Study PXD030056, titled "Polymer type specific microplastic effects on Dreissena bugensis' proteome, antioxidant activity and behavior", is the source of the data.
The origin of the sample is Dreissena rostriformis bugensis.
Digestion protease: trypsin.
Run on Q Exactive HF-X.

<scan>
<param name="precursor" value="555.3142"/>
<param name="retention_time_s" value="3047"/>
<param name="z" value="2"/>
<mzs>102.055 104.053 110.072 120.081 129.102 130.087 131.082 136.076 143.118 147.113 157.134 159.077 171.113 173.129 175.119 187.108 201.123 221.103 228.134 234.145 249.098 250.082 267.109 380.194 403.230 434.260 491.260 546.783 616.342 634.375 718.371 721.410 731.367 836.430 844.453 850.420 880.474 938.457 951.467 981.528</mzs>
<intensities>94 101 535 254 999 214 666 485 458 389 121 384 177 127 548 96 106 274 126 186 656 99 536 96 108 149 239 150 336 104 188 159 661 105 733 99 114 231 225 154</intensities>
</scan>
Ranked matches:
- KTDLSAAYIK (0.99)
Calculated monoisotopic mass: 1108.6128 Da
Precursor mass error: +0.9 ppm
Share of listed intensity explained: 26%
Bonds covered: 5 of 9
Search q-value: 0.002
Precursor neutral mass: 1108.614 Da
Termini: one end was not made by the enzyme
Stretches of unproven order: D3-A6, A7-Y8
Fragment ions:
- 129.102: y1-H2O
- 136.076: Imm-Y
- 147.113: y1
- 616.342: b6
- 491.260: y9^2+
- 130.087: y1-NH3
- 981.528: y9
- 880.474: y8
- 850.420: b8